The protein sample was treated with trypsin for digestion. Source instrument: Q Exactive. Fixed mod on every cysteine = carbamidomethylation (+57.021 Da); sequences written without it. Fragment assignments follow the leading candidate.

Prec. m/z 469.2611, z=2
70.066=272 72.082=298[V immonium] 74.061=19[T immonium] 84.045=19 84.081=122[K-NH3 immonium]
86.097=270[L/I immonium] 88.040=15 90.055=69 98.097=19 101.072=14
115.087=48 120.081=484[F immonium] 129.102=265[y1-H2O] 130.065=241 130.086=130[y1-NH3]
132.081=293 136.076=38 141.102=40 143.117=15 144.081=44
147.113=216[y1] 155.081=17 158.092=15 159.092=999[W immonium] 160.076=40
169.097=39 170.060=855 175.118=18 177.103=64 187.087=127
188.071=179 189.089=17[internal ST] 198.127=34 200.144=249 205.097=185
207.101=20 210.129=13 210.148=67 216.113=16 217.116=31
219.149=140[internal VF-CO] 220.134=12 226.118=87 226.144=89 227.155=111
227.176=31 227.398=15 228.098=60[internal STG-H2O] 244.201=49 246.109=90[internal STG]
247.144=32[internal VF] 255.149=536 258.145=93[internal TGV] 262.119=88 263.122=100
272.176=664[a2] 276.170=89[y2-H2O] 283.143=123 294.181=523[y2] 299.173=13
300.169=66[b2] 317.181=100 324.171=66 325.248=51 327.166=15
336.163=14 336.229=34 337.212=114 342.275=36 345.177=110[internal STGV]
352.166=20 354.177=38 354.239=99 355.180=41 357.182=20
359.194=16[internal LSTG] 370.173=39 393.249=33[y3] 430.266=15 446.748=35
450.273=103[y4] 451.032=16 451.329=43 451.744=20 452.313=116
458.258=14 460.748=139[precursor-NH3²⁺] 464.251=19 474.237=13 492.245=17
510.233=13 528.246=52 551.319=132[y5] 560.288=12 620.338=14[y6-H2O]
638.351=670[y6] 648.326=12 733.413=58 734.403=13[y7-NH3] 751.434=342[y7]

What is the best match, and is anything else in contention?
WLSTGVFK, secure

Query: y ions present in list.
y1, y2, y3, y4, y5, y6 and y7.